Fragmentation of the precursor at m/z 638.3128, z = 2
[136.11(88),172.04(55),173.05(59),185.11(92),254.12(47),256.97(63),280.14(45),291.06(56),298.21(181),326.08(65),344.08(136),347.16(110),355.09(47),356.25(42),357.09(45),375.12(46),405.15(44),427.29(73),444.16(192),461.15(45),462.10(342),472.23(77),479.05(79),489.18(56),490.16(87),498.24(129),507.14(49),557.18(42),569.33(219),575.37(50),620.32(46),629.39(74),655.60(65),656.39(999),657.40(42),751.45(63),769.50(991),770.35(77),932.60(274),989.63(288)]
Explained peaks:
ion	m/z
y1 +R[+10.0083]	185.11
y2 +L	298.21
y3 +E	427.29
y4 +A	498.24
y5 +A	569.33
y6 +S	656.39
y7 +I	769.50
y8 +Y	932.60
y9 +G	989.63
b2 +DG	173.05
b4 +NG	344.08
b5 +Y	507.14
b6 +I	620.32
y2-H2O	280.14
y7-H2O	751.45
b4-H2O	326.08
b5-H2O	489.18
b5-NH3	490.16
precursor-H2O^2	629.39
imm(Y)	136.11
y6 isotope	657.40
y7 isotope	770.35
Candidate sequences:
1. DGNGYISAAELR[+10.0083], probability 99%
Mods: a heavy SILAC label on R12; Elemental formula: C47[13C]6H84N12[15N]4O20; Mass error: -1.6 ppm; Bond coverage: 10 of 11; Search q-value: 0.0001; From protein: Calmodulin-1 (CALM1, P0DP23); Protein positions: 96-107; Species: Homo sapiens; Stretches of unproven order: D1-G2

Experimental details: The sample analysed here came from Homo sapiens. Sample conditions: strain: HEK293 Flp-In T-REx; material: whole cell lysate; medium: SILAC DMEM high glucose with 10% dialyzed FBS; time: 72 h after siRNA transfection; silac mix: TRABD siRNA versus non-targeting siRNA. Proteolytic enzyme: trypsin. Spectra from Orbitrap Ascend, fragmentation method HCD. The fragment scans are low resolution (about ±0.5 m/z).